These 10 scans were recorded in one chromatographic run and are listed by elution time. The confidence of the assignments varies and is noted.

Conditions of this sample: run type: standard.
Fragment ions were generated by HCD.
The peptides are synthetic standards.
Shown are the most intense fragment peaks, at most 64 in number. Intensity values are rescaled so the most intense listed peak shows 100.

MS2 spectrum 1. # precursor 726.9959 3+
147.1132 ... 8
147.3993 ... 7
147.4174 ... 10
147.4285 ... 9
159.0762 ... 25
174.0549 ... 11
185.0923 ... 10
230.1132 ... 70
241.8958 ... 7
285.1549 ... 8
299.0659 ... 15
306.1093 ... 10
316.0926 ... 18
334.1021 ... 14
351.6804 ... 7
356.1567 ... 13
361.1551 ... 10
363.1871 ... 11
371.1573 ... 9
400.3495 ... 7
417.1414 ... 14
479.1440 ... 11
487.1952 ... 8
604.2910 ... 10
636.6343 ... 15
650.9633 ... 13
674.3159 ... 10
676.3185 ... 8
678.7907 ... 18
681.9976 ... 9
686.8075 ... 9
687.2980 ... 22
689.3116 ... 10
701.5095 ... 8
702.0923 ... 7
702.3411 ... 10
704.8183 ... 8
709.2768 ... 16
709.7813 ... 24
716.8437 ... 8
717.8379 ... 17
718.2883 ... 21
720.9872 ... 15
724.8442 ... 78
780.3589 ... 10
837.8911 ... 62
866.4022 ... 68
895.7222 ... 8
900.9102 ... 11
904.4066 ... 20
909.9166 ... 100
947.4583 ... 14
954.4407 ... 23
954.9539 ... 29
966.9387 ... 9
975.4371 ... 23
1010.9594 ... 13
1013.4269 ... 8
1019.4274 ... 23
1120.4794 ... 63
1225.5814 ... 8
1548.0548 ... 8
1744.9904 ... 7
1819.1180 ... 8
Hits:
1. SAAMSGPEPGSPYPNTWHHR 90%
Modified residues: none
Mass error: -1.9 ppm
Bond coverage: 9 of 19
Interpreted peaks:
147.1132 ... 8 = ?
147.3993 ... 7 = ?
147.4174 ... 10 = ?
147.4285 ... 9 = ?
159.0762 ... 25 = b2
174.0549 ... 11 = ?
185.0923 ... 10 = int. SP
230.1132 ... 70 = b3
241.8958 ... 7 = ?
285.1549 ... 8 = ?
299.0659 ... 15 = ?
306.1093 ... 10 = ?
316.0926 ... 18 = ?
334.1021 ... 14 = ?
351.6804 ... 7 = ?
356.1567 ... 13 = ?
361.1551 ... 10 = b4
363.1871 ... 11 = ?
371.1573 ... 9 = int. SGPE
400.3495 ... 7 = ?
417.1414 ... 14 = ?
479.1440 ... 11 = ?
487.1952 ... 8 = b6-H2O
604.2910 ... 10 = y9++
636.6343 ... 15 = ?
650.9633 ... 13 = ?
674.3159 ... 10 = ?
676.3185 ... 8 = y11++
678.7907 ... 18 = ?
681.9976 ... 9 = ?
686.8075 ... 9 = ?
687.2980 ... 22 = ?
689.3116 ... 10 = ?
701.5095 ... 8 = ?
702.0923 ... 7 = ?
702.3411 ... 10 = ?
704.8183 ... 8 = ?
709.2768 ... 16 = ?
709.7813 ... 24 = ?
716.8437 ... 8 = ?
717.8379 ... 17 = ?
718.2883 ... 21 = ?
720.9872 ... 15 = prec-H2O+++
724.8442 ... 78 = y12++
780.3589 ... 10 = y13-H2O++
837.8911 ... 62 = y14++
866.4022 ... 68 = y15++
895.7222 ... 8 = ?
900.9102 ... 11 = y16-H2O++
904.4066 ... 20 = ?
909.9166 ... 100 = y16++
947.4583 ... 14 = y7
954.4407 ... 23 = ?
954.9539 ... 29 = ?
966.9387 ... 9 = ?
975.4371 ... 23 = y17++
1010.9594 ... 13 = y18++
1013.4269 ... 8 = ?
1019.4274 ... 23 = ?
1120.4794 ... 63 = ?
1225.5814 ... 8 = ?
1548.0548 ... 8 = ?
1744.9904 ... 7 = ?
1819.1180 ... 8 = ?

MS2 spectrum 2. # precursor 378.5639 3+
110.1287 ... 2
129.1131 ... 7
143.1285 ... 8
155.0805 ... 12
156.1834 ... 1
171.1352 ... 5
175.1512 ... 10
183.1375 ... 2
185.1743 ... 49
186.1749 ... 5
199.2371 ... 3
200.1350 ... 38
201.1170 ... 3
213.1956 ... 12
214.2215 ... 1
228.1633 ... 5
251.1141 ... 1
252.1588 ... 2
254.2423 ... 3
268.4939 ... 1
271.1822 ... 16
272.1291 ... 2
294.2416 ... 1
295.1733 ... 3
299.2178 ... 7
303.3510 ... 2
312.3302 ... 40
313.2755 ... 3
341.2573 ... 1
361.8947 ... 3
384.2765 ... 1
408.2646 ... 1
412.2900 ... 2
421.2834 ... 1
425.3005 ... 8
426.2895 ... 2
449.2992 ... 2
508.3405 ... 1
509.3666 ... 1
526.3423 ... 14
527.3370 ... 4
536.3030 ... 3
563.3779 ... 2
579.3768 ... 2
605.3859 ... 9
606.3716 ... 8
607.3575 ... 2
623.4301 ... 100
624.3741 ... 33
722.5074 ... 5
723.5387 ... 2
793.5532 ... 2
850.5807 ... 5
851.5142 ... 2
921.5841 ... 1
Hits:
1. LVAGAVPTLHR 60%
Interpreted peaks:
110.1287 ... 2 = ?
129.1131 ... 7 = Imm-R
143.1285 ... 8 = ?
155.0805 ... 12 = ?
156.1834 ... 1 = ?
171.1352 ... 5 = ?
175.1512 ... 10 = ?
183.1375 ... 2 = ?
185.1743 ... 49 = ?
186.1749 ... 5 = ?
199.2371 ... 3 = ?
200.1350 ... 38 = ?
201.1170 ... 3 = ?
213.1956 ... 12 = ?
214.2215 ... 1 = ?
228.1633 ... 5 = ?
251.1141 ... 1 = ?
252.1588 ... 2 = ?
254.2423 ... 3 = ?
268.4939 ... 1 = ?
271.1822 ... 16 = ?
272.1291 ... 2 = ?
294.2416 ... 1 = ?
295.1733 ... 3 = ?
299.2178 ... 7 = ?
303.3510 ... 2 = ?
312.3302 ... 40 = ?
313.2755 ... 3 = ?
341.2573 ... 1 = ?
361.8947 ... 3 = ?
384.2765 ... 1 = ?
408.2646 ... 1 = ?
412.2900 ... 2 = ?
421.2834 ... 1 = ?
425.3005 ... 8 = ?
426.2895 ... 2 = ?
449.2992 ... 2 = ?
508.3405 ... 1 = ?
509.3666 ... 1 = ?
526.3423 ... 14 = ?
527.3370 ... 4 = ?
536.3030 ... 3 = ?
563.3779 ... 2 = ?
579.3768 ... 2 = ?
605.3859 ... 9 = ?
606.3716 ... 8 = ?
607.3575 ... 2 = ?
623.4301 ... 100 = ?
624.3741 ... 33 = ?
722.5074 ... 5 = ?
723.5387 ... 2 = ?
793.5532 ... 2 = ?
850.5807 ... 5 = ?
851.5142 ... 2 = ?
921.5841 ... 1 = ?

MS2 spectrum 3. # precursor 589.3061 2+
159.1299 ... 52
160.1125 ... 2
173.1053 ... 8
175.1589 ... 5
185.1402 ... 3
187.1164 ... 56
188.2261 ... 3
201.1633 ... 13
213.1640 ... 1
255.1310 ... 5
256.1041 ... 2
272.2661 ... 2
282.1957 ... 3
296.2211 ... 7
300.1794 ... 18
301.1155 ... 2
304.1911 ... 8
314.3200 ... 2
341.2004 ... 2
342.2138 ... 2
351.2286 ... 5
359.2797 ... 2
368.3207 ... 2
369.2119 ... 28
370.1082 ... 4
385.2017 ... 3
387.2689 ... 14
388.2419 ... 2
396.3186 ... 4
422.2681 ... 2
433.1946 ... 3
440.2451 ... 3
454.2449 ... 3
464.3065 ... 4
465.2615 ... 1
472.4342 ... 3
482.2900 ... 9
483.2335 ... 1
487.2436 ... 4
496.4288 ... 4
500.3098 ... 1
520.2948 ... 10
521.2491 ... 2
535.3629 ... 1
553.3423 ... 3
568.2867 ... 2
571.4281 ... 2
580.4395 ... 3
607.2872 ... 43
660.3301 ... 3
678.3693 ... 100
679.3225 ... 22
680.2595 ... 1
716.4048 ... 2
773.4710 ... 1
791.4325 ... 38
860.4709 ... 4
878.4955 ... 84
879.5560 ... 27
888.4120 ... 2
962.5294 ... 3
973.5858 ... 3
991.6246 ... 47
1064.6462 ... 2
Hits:
1. SVLSIASSEER 60%
Interpreted peaks:
159.1299 ... 52 = ?
160.1125 ... 2 = ?
173.1053 ... 8 = ?
175.1589 ... 5 = ?
185.1402 ... 3 = ?
187.1164 ... 56 = ?
188.2261 ... 3 = ?
201.1633 ... 13 = ?
213.1640 ... 1 = ?
255.1310 ... 5 = ?
256.1041 ... 2 = ?
272.2661 ... 2 = ?
282.1957 ... 3 = ?
296.2211 ... 7 = ?
300.1794 ... 18 = ?
301.1155 ... 2 = ?
304.1911 ... 8 = ?
314.3200 ... 2 = ?
341.2004 ... 2 = ?
342.2138 ... 2 = ?
351.2286 ... 5 = ?
359.2797 ... 2 = ?
368.3207 ... 2 = ?
369.2119 ... 28 = b4-H2O
370.1082 ... 4 = ?
385.2017 ... 3 = ?
387.2689 ... 14 = ?
388.2419 ... 2 = ?
396.3186 ... 4 = ?
422.2681 ... 2 = ?
433.1946 ... 3 = ?
440.2451 ... 3 = ?
454.2449 ... 3 = ?
464.3065 ... 4 = ?
465.2615 ... 1 = ?
472.4342 ... 3 = ?
482.2900 ... 9 = b5-H2O
483.2335 ... 1 = ?
487.2436 ... 4 = y9-H2O++
496.4288 ... 4 = ?
500.3098 ... 1 = b5
520.2948 ... 10 = ?
521.2491 ... 2 = ?
535.3629 ... 1 = ?
553.3423 ... 3 = b6-H2O
568.2867 ... 2 = ?
571.4281 ... 2 = ?
580.4395 ... 3 = ?
607.2872 ... 43 = ?
660.3301 ... 3 = ?
678.3693 ... 100 = ?
679.3225 ... 22 = ?
680.2595 ... 1 = ?
716.4048 ... 2 = ?
773.4710 ... 1 = ?
791.4325 ... 38 = ?
860.4709 ... 4 = ?
878.4955 ... 84 = ?
879.5560 ... 27 = ?
888.4120 ... 2 = ?
962.5294 ... 3 = ?
973.5858 ... 3 = ?
991.6246 ... 47 = ?
1064.6462 ... 2 = ?

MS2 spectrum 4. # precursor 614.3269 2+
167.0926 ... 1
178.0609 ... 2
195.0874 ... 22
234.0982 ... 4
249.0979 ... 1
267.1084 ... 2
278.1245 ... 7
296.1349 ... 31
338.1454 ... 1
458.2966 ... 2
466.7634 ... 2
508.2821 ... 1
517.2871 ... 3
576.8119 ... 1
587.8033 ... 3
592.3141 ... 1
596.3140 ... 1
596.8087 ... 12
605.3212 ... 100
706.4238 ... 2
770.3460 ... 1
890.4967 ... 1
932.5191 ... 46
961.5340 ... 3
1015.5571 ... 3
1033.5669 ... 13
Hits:
1. GHTPEGTLFLR 90%
Modified residues: none
Mass error: -1.2 ppm
Bond coverage: 3 of 10
Interpreted peaks:
167.0926 ... 1 = a2
178.0609 ... 2 = ?
195.0874 ... 22 = b2
234.0982 ... 4 = ?
249.0979 ... 1 = ?
267.1084 ... 2 = ?
278.1245 ... 7 = b3-H2O
296.1349 ... 31 = b3
338.1454 ... 1 = ?
458.2966 ... 2 = ?
466.7634 ... 2 = y8++
508.2821 ... 1 = y9-H2O++
517.2871 ... 3 = y9++
576.8119 ... 1 = y10-H2O++
587.8033 ... 3 = ?
592.3141 ... 1 = ?
596.3140 ... 1 = ?
596.8087 ... 12 = ?
605.3212 ... 100 = prec-H2O++
706.4238 ... 2 = y6
770.3460 ... 1 = ?
890.4967 ... 1 = ?
932.5191 ... 46 = y8
961.5340 ... 3 = ?
1015.5571 ... 3 = y9-H2O
1033.5669 ... 13 = y9

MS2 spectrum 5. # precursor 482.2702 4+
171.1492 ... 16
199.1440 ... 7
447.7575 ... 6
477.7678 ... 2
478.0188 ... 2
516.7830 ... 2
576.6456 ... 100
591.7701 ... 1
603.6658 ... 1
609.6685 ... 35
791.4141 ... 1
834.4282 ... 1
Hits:
1. VVSEVQRPHPFYNLLK 60%
Interpreted peaks:
171.1492 ... 16 = a2
199.1440 ... 7 = b2
447.7575 ... 6 = y7++
477.7678 ... 2 = prec-H2O++++
478.0188 ... 2 = prec-NH3++++
516.7830 ... 2 = b9++
576.6456 ... 100 = y14+++
591.7701 ... 1 = ?
603.6658 ... 1 = ?
609.6685 ... 35 = y15+++
791.4141 ... 1 = ?
834.4282 ... 1 = ?

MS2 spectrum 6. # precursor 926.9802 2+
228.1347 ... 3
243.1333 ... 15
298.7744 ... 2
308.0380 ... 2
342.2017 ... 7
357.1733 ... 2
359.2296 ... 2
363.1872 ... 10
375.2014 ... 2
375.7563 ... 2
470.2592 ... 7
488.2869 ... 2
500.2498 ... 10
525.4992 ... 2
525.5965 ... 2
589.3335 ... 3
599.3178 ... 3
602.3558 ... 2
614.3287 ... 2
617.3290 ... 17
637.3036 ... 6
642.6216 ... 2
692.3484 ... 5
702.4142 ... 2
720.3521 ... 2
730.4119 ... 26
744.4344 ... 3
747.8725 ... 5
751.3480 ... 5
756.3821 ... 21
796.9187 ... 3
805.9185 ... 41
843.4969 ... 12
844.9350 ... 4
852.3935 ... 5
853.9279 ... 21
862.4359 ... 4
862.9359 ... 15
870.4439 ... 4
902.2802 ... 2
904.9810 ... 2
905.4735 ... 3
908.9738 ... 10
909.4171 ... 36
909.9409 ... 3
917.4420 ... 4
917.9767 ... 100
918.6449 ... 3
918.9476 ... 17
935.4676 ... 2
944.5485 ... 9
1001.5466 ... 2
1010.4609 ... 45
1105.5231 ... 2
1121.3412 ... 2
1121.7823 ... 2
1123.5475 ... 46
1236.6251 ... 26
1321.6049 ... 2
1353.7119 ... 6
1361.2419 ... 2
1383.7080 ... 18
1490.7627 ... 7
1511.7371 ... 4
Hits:
1. LEVQFIITGTNHHSEK 99%
Modified residues: none
Mass error: -1.1 ppm
Bond coverage: 14 of 15
Interpreted peaks:
228.1347 ... 3 = int. VQ
243.1333 ... 15 = b2
298.7744 ... 2 = ?
308.0380 ... 2 = ?
342.2017 ... 7 = b3
357.1733 ... 2 = int. EVQ
359.2296 ... 2 = ?
363.1872 ... 10 = y3
375.2014 ... 2 = int. VQF
375.7563 ... 2 = ?
470.2592 ... 7 = b4
488.2869 ... 2 = int. VQFI
500.2498 ... 10 = y4
525.4992 ... 2 = ?
525.5965 ... 2 = ?
589.3335 ... 3 = a5
599.3178 ... 3 = b5-H2O
602.3558 ... 2 = ?
614.3287 ... 2 = ?
617.3290 ... 17 = b5
637.3036 ... 6 = y5
642.6216 ... 2 = ?
692.3484 ... 5 = y12++
702.4142 ... 2 = a6
720.3521 ... 2 = ?
730.4119 ... 26 = b6
744.4344 ... 3 = ?
747.8725 ... 5 = y13-NH3++
751.3480 ... 5 = y6
756.3821 ... 21 = y13++
796.9187 ... 3 = y14-H2O++
805.9185 ... 41 = y14++
843.4969 ... 12 = b7
844.9350 ... 4 = ?
852.3935 ... 5 = y7
853.9279 ... 21 = b15++
862.4359 ... 4 = ?
862.9359 ... 15 = ?
870.4439 ... 4 = y15++
902.2802 ... 2 = ?
904.9810 ... 2 = ?
905.4735 ... 3 = ?
908.9738 ... 10 = ?
909.4171 ... 36 = y8
909.9409 ... 3 = ?
917.4420 ... 4 = ?
917.9767 ... 100 = prec-H2O++
918.6449 ... 3 = ?
918.9476 ... 17 = ?
935.4676 ... 2 = ?
944.5485 ... 9 = b8
1001.5466 ... 2 = ?
1010.4609 ... 45 = y9
1105.5231 ... 2 = ?
1121.3412 ... 2 = ?
1121.7823 ... 2 = ?
1123.5475 ... 46 = y10
1236.6251 ... 26 = y11
1321.6049 ... 2 = ?
1353.7119 ... 6 = b12
1361.2419 ... 2 = ?
1383.7080 ... 18 = y12
1490.7627 ... 7 = b13
1511.7371 ... 4 = ?

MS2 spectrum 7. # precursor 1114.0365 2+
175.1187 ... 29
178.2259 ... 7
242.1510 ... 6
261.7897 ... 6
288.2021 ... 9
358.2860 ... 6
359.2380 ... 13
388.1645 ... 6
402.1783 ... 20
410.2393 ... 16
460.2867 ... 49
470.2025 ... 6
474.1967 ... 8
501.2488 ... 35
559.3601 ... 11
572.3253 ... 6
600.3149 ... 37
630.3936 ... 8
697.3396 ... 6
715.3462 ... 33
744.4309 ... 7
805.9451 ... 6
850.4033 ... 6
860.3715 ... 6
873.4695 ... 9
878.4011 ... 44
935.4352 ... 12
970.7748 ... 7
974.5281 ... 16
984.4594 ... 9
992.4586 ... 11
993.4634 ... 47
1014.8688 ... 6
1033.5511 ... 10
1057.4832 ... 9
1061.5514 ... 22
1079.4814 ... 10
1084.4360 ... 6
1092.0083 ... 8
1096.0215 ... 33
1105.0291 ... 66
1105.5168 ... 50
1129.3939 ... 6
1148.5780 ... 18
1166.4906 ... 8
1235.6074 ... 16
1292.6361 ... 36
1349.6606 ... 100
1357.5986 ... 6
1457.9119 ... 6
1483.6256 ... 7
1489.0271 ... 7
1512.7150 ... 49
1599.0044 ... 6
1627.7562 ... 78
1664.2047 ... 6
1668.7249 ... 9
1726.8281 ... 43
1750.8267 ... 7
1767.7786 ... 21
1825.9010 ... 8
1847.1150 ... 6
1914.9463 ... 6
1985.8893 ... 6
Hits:
1. LQC[+57.0215]VVDYGGSSSTENAVTAIR 99%
Modified residues: carbamidomethylation on C3
Mass error: -0.1 ppm
Bond coverage: 20 of 20
Interpreted peaks:
175.1187 ... 29 = y1
178.2259 ... 7 = ?
242.1510 ... 6 = b2
261.7897 ... 6 = ?
288.2021 ... 9 = y2
358.2860 ... 6 = ?
359.2380 ... 13 = y3
388.1645 ... 6 = int. QC[+57.0215]V
402.1783 ... 20 = b3
410.2393 ... 16 = ?
460.2867 ... 49 = y4
470.2025 ... 6 = ?
474.1967 ... 8 = int. C[+57.0215]VVD
501.2488 ... 35 = b4
559.3601 ... 11 = y5
572.3253 ... 6 = ?
600.3149 ... 37 = b5
630.3936 ... 8 = y6
697.3396 ... 6 = b6-H2O
715.3462 ... 33 = b6
744.4309 ... 7 = y7
805.9451 ... 6 = ?
850.4033 ... 6 = ?
860.3715 ... 6 = ?
873.4695 ... 9 = y8
878.4011 ... 44 = b7
935.4352 ... 12 = b8
970.7748 ... 7 = ?
974.5281 ... 16 = y9
984.4594 ... 9 = y19-H2O++
992.4586 ... 11 = b9
993.4634 ... 47 = y19++
1014.8688 ... 6 = ?
1033.5511 ... 10 = ?
1057.4832 ... 9 = y20++
1061.5514 ... 22 = y10
1079.4814 ... 10 = b10
1084.4360 ... 6 = ?
1092.0083 ... 8 = ?
1096.0215 ... 33 = ?
1105.0291 ... 66 = prec-H2O++
1105.5168 ... 50 = prec-NH3++
1129.3939 ... 6 = ?
1148.5780 ... 18 = y11
1166.4906 ... 8 = ?
1235.6074 ... 16 = y12
1292.6361 ... 36 = y13
1349.6606 ... 100 = y14
1357.5986 ... 6 = ?
1457.9119 ... 6 = ?
1483.6256 ... 7 = b14
1489.0271 ... 7 = ?
1512.7150 ... 49 = y15
1599.0044 ... 6 = ?
1627.7562 ... 78 = y16
1664.2047 ... 6 = ?
1668.7249 ... 9 = b16
1726.8281 ... 43 = y17
1750.8267 ... 7 = ?
1767.7786 ... 21 = b17
1825.9010 ... 8 = y18
1847.1150 ... 6 = ?
1914.9463 ... 6 = ?
1985.8893 ... 6 = y19

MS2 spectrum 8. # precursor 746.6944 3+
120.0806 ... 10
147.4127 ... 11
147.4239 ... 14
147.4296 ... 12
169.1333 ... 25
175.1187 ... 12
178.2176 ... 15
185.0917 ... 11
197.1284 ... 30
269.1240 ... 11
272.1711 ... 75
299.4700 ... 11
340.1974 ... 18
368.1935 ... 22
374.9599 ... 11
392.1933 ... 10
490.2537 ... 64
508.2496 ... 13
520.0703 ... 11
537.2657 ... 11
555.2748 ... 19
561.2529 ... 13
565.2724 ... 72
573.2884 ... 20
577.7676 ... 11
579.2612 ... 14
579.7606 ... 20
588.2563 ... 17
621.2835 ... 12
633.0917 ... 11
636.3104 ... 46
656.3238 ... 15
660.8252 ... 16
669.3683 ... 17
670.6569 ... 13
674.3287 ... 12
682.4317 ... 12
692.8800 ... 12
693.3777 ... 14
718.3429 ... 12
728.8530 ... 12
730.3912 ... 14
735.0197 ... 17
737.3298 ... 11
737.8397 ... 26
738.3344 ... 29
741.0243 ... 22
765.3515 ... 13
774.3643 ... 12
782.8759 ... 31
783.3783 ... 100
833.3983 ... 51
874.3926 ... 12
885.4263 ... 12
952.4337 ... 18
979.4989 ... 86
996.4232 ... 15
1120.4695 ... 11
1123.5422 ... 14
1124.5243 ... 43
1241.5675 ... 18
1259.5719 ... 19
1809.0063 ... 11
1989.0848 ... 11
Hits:
1. SSSPTLTPSQEGSPVFAGFEGR 90%
Modified residues: none
Mass error: +0.6 ppm
Bond coverage: 9 of 21
Interpreted peaks:
120.0806 ... 10 = Imm-F
147.4127 ... 11 = ?
147.4239 ... 14 = ?
147.4296 ... 12 = ?
169.1333 ... 25 = int. PV-CO
175.1187 ... 12 = y1
178.2176 ... 15 = ?
185.0917 ... 11 = int. SP
197.1284 ... 30 = int. PV
269.1240 ... 11 = ?
272.1711 ... 75 = ?
299.4700 ... 11 = ?
340.1974 ... 18 = ?
368.1935 ... 22 = ?
374.9599 ... 11 = ?
392.1933 ... 10 = y7++
490.2537 ... 64 = y9++
508.2496 ... 13 = y4
520.0703 ... 11 = ?
537.2657 ... 11 = ?
555.2748 ... 19 = b6-H2O
561.2529 ... 13 = ?
565.2724 ... 72 = y5
573.2884 ... 20 = b6
577.7676 ... 11 = ?
579.2612 ... 14 = ?
579.7606 ... 20 = ?
588.2563 ... 17 = ?
621.2835 ... 12 = ?
633.0917 ... 11 = ?
636.3104 ... 46 = y6
656.3238 ... 15 = b7-H2O
660.8252 ... 16 = ?
669.3683 ... 17 = ?
670.6569 ... 13 = ?
674.3287 ... 12 = b7
682.4317 ... 12 = ?
692.8800 ... 12 = ?
693.3777 ... 14 = ?
718.3429 ... 12 = ?
728.8530 ... 12 = ?
730.3912 ... 14 = ?
735.0197 ... 17 = ?
737.3298 ... 11 = ?
737.8397 ... 26 = ?
738.3344 ... 29 = ?
741.0243 ... 22 = prec-NH3+++
765.3515 ... 13 = ?
774.3643 ... 12 = y15-NH3++
782.8759 ... 31 = y15++
783.3783 ... 100 = y7
833.3983 ... 51 = y16++
874.3926 ... 12 = ?
885.4263 ... 12 = ?
952.4337 ... 18 = ?
979.4989 ... 86 = y9
996.4232 ... 15 = ?
1120.4695 ... 11 = ?
1123.5422 ... 14 = y11
1124.5243 ... 43 = ?
1241.5675 ... 18 = b13-H2O
1259.5719 ... 19 = b13
1809.0063 ... 11 = ?
1989.0848 ... 11 = ?

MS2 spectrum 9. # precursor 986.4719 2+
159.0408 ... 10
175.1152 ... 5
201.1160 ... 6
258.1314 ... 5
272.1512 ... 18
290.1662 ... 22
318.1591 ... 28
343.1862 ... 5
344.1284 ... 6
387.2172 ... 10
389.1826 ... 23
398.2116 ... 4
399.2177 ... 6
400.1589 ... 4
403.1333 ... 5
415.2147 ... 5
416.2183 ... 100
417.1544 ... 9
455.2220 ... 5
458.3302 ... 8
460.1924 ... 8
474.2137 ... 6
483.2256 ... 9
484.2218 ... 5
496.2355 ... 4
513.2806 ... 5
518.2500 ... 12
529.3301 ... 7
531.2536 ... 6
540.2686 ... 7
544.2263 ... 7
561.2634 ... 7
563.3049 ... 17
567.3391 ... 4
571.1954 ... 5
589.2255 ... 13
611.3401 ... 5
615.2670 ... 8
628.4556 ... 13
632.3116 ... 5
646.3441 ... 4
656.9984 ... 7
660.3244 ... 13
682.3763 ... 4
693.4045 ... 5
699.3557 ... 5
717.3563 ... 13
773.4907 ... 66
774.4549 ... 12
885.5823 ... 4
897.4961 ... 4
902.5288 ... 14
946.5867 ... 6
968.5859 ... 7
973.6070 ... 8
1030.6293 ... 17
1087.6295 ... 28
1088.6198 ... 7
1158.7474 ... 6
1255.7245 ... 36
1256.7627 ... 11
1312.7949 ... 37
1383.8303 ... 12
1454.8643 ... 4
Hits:
1. MWAEAAGPAGGAEPLFPGSR 60%
Interpreted peaks:
159.0408 ... 10 = ?
175.1152 ... 5 = ?
201.1160 ... 6 = ?
258.1314 ... 5 = ?
272.1512 ... 18 = ?
290.1662 ... 22 = ?
318.1591 ... 28 = ?
343.1862 ... 5 = ?
344.1284 ... 6 = ?
387.2172 ... 10 = ?
389.1826 ... 23 = ?
398.2116 ... 4 = y4-H2O
399.2177 ... 6 = ?
400.1589 ... 4 = ?
403.1333 ... 5 = ?
415.2147 ... 5 = ?
416.2183 ... 100 = y4
417.1544 ... 9 = ?
455.2220 ... 5 = ?
458.3302 ... 8 = ?
460.1924 ... 8 = ?
474.2137 ... 6 = ?
483.2256 ... 9 = ?
484.2218 ... 5 = ?
496.2355 ... 4 = ?
513.2806 ... 5 = ?
518.2500 ... 12 = ?
529.3301 ... 7 = ?
531.2536 ... 6 = ?
540.2686 ... 7 = ?
544.2263 ... 7 = ?
561.2634 ... 7 = ?
563.3049 ... 17 = y5
567.3391 ... 4 = ?
571.1954 ... 5 = ?
589.2255 ... 13 = ?
611.3401 ... 5 = ?
615.2670 ... 8 = ?
628.4556 ... 13 = ?
632.3116 ... 5 = ?
646.3441 ... 4 = ?
656.9984 ... 7 = ?
660.3244 ... 13 = ?
682.3763 ... 4 = ?
693.4045 ... 5 = ?
699.3557 ... 5 = ?
717.3563 ... 13 = ?
773.4907 ... 66 = ?
774.4549 ... 12 = ?
885.5823 ... 4 = ?
897.4961 ... 4 = ?
902.5288 ... 14 = ?
946.5867 ... 6 = ?
968.5859 ... 7 = ?
973.6070 ... 8 = ?
1030.6293 ... 17 = ?
1087.6295 ... 28 = ?
1088.6198 ... 7 = ?
1158.7474 ... 6 = ?
1255.7245 ... 36 = ?
1256.7627 ... 11 = ?
1312.7949 ... 37 = ?
1383.8303 ... 12 = ?
1454.8643 ... 4 = ?

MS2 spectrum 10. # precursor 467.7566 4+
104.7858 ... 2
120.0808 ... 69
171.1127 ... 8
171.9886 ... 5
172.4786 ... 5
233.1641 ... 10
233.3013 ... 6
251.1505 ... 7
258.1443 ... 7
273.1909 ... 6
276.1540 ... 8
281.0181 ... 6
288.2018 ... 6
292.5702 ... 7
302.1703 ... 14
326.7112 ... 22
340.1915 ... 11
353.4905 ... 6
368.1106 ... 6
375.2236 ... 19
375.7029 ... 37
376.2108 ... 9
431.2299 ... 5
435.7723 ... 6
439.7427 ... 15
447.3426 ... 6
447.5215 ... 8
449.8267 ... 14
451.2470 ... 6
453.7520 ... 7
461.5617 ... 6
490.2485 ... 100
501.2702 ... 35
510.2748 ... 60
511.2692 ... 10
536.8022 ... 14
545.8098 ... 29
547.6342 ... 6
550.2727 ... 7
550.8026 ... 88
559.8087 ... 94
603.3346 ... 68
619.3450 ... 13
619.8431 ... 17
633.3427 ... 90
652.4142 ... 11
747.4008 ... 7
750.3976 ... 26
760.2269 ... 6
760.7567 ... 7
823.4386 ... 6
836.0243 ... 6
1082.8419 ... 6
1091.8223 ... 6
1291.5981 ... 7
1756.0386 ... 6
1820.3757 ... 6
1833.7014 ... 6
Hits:
1. VHLQLHGFSVFIDVEK 90%
Modified residues: none
Mass error: -1.0 ppm
Bond coverage: 6 of 15
Interpreted peaks:
104.7858 ... 2 = ?
120.0808 ... 69 = Imm-F
171.1127 ... 8 = ?
171.9886 ... 5 = ?
172.4786 ... 5 = ?
233.1641 ... 10 = ?
233.3013 ... 6 = ?
251.1505 ... 7 = int. HL
258.1443 ... 7 = y2-H2O
273.1909 ... 6 = ?
276.1540 ... 8 = y2
281.0181 ... 6 = ?
288.2018 ... 6 = ?
292.5702 ... 7 = ?
302.1703 ... 14 = y5++
326.7112 ... 22 = ?
340.1915 ... 11 = ?
353.4905 ... 6 = ?
368.1106 ... 6 = ?
375.2236 ... 19 = y3
375.7029 ... 37 = y6++
376.2108 ... 9 = ?
431.2299 ... 5 = ?
435.7723 ... 6 = ?
439.7427 ... 15 = ?
447.3426 ... 6 = ?
447.5215 ... 8 = ?
449.8267 ... 14 = ?
451.2470 ... 6 = ?
453.7520 ... 7 = ?
461.5617 ... 6 = ?
490.2485 ... 100 = y4
501.2702 ... 35 = b9-H2O++
510.2748 ... 60 = b9++
511.2692 ... 10 = ?
536.8022 ... 14 = ?
545.8098 ... 29 = ?
547.6342 ... 6 = ?
550.2727 ... 7 = ?
550.8026 ... 88 = b10-H2O++
559.8087 ... 94 = b10++
603.3346 ... 68 = y5
619.3450 ... 13 = ?
619.8431 ... 17 = ?
633.3427 ... 90 = b11++
652.4142 ... 11 = ?
747.4008 ... 7 = b13++
750.3976 ... 26 = y6
760.2269 ... 6 = ?
760.7567 ... 7 = ?
823.4386 ... 6 = ?
836.0243 ... 6 = ?
1082.8419 ... 6 = ?
1091.8223 ... 6 = ?
1291.5981 ... 7 = ?
1756.0386 ... 6 = ?
1820.3757 ... 6 = ?
1833.7014 ... 6 = ?